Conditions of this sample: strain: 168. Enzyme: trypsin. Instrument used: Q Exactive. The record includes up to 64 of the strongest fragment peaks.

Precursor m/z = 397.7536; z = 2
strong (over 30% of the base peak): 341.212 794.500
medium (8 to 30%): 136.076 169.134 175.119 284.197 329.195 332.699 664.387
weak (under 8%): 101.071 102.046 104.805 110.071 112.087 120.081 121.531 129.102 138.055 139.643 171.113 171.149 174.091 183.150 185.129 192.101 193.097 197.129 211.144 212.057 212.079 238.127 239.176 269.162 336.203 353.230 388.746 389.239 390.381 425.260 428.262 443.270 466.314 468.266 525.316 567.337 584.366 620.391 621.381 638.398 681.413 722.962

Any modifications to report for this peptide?
No.

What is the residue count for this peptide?
Residues: 7.

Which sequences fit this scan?
IPVRPGR, 85%

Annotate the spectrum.
112.087: imm. R-NH3
175.119: y1
183.150: a2
211.144: b2
329.195: y3
332.699: y6-NH3²⁺
341.212: y6²⁺
353.230: internal-PVR
388.746: precursor-H2O²⁺
389.239: precursor-NH3²⁺
466.314: b4
468.266: y4-NH3
567.337: y5-NH3
584.366: y5
620.391: b6
664.387: y6-NH3
681.413: y6
794.500: precursor

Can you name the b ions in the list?
b2, b4 and b6.